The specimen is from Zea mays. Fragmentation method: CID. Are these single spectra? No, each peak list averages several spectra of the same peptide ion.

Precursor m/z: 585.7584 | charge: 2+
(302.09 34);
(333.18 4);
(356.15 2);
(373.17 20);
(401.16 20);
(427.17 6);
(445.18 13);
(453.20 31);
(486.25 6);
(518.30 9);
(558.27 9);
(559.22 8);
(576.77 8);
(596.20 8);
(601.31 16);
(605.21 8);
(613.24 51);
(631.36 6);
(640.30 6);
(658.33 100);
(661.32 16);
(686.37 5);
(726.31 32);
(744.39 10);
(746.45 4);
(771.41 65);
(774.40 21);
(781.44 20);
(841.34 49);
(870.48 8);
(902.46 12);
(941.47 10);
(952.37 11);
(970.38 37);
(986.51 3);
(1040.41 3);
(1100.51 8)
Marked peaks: {"356.15": "y3", "427.17": "b4-H2O", "445.18": "b4", "453.20": "y4", "558.27": "b5", "613.24": "y5", "726.31": "y6", "841.34": "y7", "952.37": "y8-H2O", "970.38": "y8"}
Proposed peptide: SLEDIC(cam)PAEH
Estimated confidence: 99%
Calculated mass: 1169.5023 Da; Intensity explained: 35%